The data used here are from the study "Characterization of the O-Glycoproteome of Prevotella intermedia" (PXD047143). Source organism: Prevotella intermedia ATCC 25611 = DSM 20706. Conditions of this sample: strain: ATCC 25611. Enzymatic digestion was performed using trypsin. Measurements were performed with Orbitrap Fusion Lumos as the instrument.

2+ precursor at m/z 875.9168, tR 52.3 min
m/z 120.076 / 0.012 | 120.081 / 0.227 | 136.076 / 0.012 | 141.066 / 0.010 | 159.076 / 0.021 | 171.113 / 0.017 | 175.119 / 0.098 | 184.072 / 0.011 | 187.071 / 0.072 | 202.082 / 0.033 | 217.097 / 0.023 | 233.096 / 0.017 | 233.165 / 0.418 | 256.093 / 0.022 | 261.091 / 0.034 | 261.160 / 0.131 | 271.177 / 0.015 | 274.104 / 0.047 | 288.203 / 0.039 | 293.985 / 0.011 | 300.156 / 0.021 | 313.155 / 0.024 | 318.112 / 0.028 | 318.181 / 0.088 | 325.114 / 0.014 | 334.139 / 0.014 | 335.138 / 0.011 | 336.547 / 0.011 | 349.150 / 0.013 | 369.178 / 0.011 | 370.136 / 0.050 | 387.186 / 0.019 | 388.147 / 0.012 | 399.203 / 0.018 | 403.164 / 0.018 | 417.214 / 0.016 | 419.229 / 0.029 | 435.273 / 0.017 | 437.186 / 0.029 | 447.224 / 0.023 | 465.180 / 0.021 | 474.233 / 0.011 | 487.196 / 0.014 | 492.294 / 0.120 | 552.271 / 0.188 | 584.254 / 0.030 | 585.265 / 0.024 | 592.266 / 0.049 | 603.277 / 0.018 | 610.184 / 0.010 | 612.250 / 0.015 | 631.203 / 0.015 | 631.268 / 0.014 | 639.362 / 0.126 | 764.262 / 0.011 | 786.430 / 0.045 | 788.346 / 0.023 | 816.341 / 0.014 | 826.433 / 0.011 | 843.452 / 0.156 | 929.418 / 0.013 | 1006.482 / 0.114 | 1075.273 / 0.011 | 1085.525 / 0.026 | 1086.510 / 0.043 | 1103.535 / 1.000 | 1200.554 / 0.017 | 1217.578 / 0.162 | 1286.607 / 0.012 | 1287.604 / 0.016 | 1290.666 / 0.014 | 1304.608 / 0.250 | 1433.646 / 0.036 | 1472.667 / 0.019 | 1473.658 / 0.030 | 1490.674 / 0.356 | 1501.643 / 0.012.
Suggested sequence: FIGESNPM(diox)GFFGFIR
Est. probability: 90%
Monoisotopic mass: 1749.8185 Da
Precursor error: +0.3 ppm
Share of listed intensity explained: 88%
Backbone bonds with an ion: 13 of 14
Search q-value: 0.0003
Residues whose order the peaks leave open: F1-I2
Fragment annotation: 175.119 y1; 288.203 y2; 435.273 y3; 492.294 y4; 639.362 y5; 786.430 y6; 843.452 y7; 1006.482 y8; 1103.535 y9; 552.271 y9++; 1217.578 y10; 1304.608 y11; 1433.646 y12; 1490.674 y13; 261.160 b2; 318.181 b3; 447.224 b4; 271.177 y2-NH3; 826.433 y7-NH3; 1086.510 y9-NH3; 1200.554 y10-NH3; 1286.607 y11-H2O; 1472.667 y13-H2O; 1473.658 y13-NH3; 631.268 b6-NH3; 233.165 a2; 419.229 a4; 159.076 internal GE-CO; 171.113 internal IG; 184.072 internal SN-H2O; 187.071 internal GE; 202.082 internal SN; 233.096 internal PM(diox)-CO; 256.093 internal GES-H2O; 261.091 internal PM(diox); 274.104 internal GES; 300.156 internal IGE; 318.112 internal PM(diox)G; 387.186 internal IGES; 388.147 internal GESN; 465.180 internal PM(diox)GF; 612.250 internal PM(diox)GFF; 120.081 imm(F); 1287.604 y11-H2O isotope